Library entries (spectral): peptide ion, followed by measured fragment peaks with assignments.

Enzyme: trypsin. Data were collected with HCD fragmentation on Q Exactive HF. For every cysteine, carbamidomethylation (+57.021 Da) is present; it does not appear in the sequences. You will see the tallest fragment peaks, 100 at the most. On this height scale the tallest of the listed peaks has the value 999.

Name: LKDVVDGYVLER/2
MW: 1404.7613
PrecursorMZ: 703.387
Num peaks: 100
120.08 75
129.10 999
129.40 20
130.07 40
130.09 29
136.08 205 imm(Y)
143.12 21
147.11 49
155.12 26
158.09 19 y(1)-NH3
159.09 90
175.12 187 y(1)
183.11 24
185.09 20
187.11 26
187.14 70
197.13 17
197.16 20
201.12 67
212.10 28
215.10 17
215.14 35
218.10 22
218.15 16
219.12 52
221.13 20
223.16 41
225.16 24 b(2)-NH3
226.12 31
229.12 30
237.12 20
240.13 23
242.19 112 b(2)
244.13 30
246.09 19
249.16 25
251.15 44
253.10 20
254.11 20
258.15 15
265.12 20
270.12 18
272.12 55 VDG internal
279.13 39
288.14 23
288.20 32
298.18 17
299.14 88
304.17 22 y(2)
314.17 20 DVV internal
327.13 58
339.21 19 b(3)-H2O
343.20 32 KDV internal
357.21 124 b(3)
371.19 94 VVDG internal
373.14 19
399.17 28
400.22 18 y(3)-NH3
417.18 18
417.25 27 y(3)
428.29 32 a(4)
442.27 22 KDVV internal
456.28 43 b(4)
466.25 23
516.32 24 y(4)
537.29 58
555.36 17 b(5)
589.33 19
646.85 21 y(11)(2+)
652.32 30
670.38 22 b(6)
679.38 20 y(5)
685.37 20
686.36 21
736.40 290 y(6)
749.37 16
765.40 59
773.42 18
806.38 105
851.43 256 y(7)
856.45 17
877.42 110
878.46 34
902.46 39
950.49 297 y(8)
974.47 17
979.53 55
985.49 16
990.50 55
1007.50 16
1049.56 199 y(9)
1075.56 17
1078.60 28
1094.53 30
1119.55 69
1147.56 17 y(10)-NH3
1148.52 20
1155.59 45
1164.59 460 y(10)
1220.60 41
Chance of being right: 99%

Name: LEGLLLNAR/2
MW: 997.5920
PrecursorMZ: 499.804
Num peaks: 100
120.08 277
129.07 16
129.10 376
130.07 32
130.09 64
136.08 316
141.07 39
141.10 26
143.12 114 GL-CO internal
147.11 105
152.11 19
155.08 18
157.13 33
158.09 60 y(1)-NH3
159.09 73
159.11 44
169.06 21 EG-H2O internal
169.10 31
169.13 30
170.06 19
171.11 49 GL internal
173.13 48
175.12 283 y(1)
183.11 21
183.15 33
185.13 28
185.16 29
186.09 46 NA internal
186.12 19
187.07 46 EG internal
187.11 17
187.14 24
197.13 72
199.18 63 LL-CO internal
200.14 20 LN-CO internal
201.12 34
207.11 43
213.12 15
215.14 718 a(2)
217.14 20
218.15 33
227.18 46 LL internal
228.13 22 LN internal
229.13 27 y(2)-NH3
235.11 22
235.14 40
240.13 60
241.12 22
243.13 352 b(2)
244.17 43
246.16 45 y(2)
247.14 16
254.15 18
255.15 24
258.14 24
271.18 18
272.17 25
282.15 34 b(3)-H2O
282.18 19
284.20 61 GLL internal
288.20 36
289.13 18
300.16 313 b(3)
315.17 16
321.16 21
326.14 18
341.22 19 LLN internal
342.20 18
343.17 58 y(3)-NH3
353.22 25
360.20 124 y(3)
367.24 25
368.22 16
371.23 26
385.25 75 a(4)
395.23 17 b(4)-H2O
401.29 67
405.23 21
413.24 29 b(4)
456.25 32 y(4)-NH3
473.28 297 y(4)
481.32 16
516.32 45
552.30 127
569.35 21 y(5)-NH3
586.37 437 y(5)
629.40 91
651.37 100
699.45 87 y(6)
738.45 15
739.45 35 y(7)-NH3
742.48 163
756.47 999 y(7)
814.43 44
853.52 19
867.51 58 y(8)-H2O
871.52 170
885.52 301 y(8)
887.51 28
895.50 21
Chance of being right: 99%

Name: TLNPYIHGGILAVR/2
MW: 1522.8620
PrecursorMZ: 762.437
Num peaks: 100
120.08 90
129.10 201
130.09 34
132.86 22
136.08 258 imm(Y)
141.10 26
143.12 37 GI-CO internal
147.11 77
155.12 31
158.09 27 y(1)-NH3
159.09 45
169.13 24
171.11 31 GI internal
173.13 40
175.12 198 y(1)
183.11 50
185.16 24
186.12 48
187.14 575 a(2)
197.13 29 b(2)-H2O
199.18 27 IL-CO internal
200.14 157 LN-CO internal
201.12 68
203.15 21
212.10 65 NP internal
215.14 345 b(2)
226.15 22
227.18 20 IL internal
228.13 100 LN internal
233.13 152 PY-CO internal
234.13 21
244.10 21
244.17 116
249.16 22
251.15 35 IH internal
254.15 25
257.16 24 y(2)-NH3
261.12 258 PY internal
274.19 39 y(2)
276.17 25
310.18 31
311.17 21 b(3)-H2O
316.15 21
318.09 41
325.19 23 LNP internal
329.18 114 b(3)
341.11 25
345.23 42 y(3)
346.22 23
353.18 33
358.14 35
365.19 20 IHGG internal
374.21 73 PYI internal
375.17 107 NPY internal
403.18 25
411.75 88 y(8)(2+)
426.24 31 b(4)
431.18 111
447.22 23
458.31 40 y(4)
468.30 30 y(9)(2+)
471.22 31
478.28 22
483.27 25
488.25 33 LNPY internal
499.22 35
511.26 35
516.27 43
544.27 31
561.30 37 a(5)
571.29 21 b(5)-H2O
572.27 39 b(5)-NH3
589.29 38 b(5)
598.35 147 y(11)(2+)
625.31 24 PYIHGG internal
628.42 88 y(6)
641.33 23
648.40 22
655.37 36 y(12)(2+)
685.44 571 y(7)
702.38 25 b(6)
738.40 23
745.39 25
805.47 42 y(8)-NH3
806.40 26
822.50 999 y(8)
865.42 39
881.45 25
883.45 34
922.52 21
935.58 407 y(9)
953.47 50
1021.55 23
1098.64 153 y(10)
1108.63 41
1178.67 29 y(11)-NH3
1195.70 534 y(11)
1279.63 22
1296.64 34
1309.74 80 y(12)
Chance of being right: 99%

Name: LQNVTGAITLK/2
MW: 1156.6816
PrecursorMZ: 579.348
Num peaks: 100
120.08 999
129.10 452 y(1)-H2O
130.07 92
130.09 204 y(1)-NH3
131.12 737
133.04 44
133.06 83
136.08 360
143.12 76
145.10 31
147.11 420 y(1)
157.13 167
158.09 58
159.08 35
159.09 80
166.06 105
169.13 37
171.11 53
171.15 33
173.09 32
173.13 59
175.12 232
183.11 36
183.15 34
185.13 70
185.16 51
186.12 128
187.14 233
197.13 72
199.18 54
200.14 69
201.12 68
207.11 94
208.10 122
213.16 31
214.12 70
214.16 68 a(2)
215.14 155
219.15 42
221.13 38
223.16 88
225.12 270 b(2)-NH3
226.08 47
226.12 53
228.13 44
230.11 68 TGA internal
234.12 77
235.11 54
240.14 34
242.15 634 b(2)
243.11 65
244.16 90
251.10 39
251.15 222
260.20 125 y(2)
274.19 49
286.17 40
297.16 47
304.16 34
315.21 31
325.19 43
339.17 59 b(3)-NH3
342.18 35 QNV internal
343.20 68 TGAI internal
356.19 196 b(3)
361.25 251 y(3)
364.23 42
426.23 72
427.26 32
443.23 98 QNVT internal
444.24 69
474.33 92 y(4)
531.29 49
539.31 42
545.37 44 y(5)
554.26 43
556.31 42 b(5)
602.39 226 y(6)
639.35 50
640.34 51
657.36 39
664.37 36
691.32 122
703.44 500 y(7)
761.38 62
793.41 55
802.51 157 y(8)
838.39 45
861.43 62
895.41 100
898.55 31
899.53 54 y(9)-NH3
906.50 92
910.51 32
916.55 440 y(9)
945.50 84
974.52 48
1010.43 124
1027.58 91 y(10)-NH3
1055.57 31
Chance of being right: 99%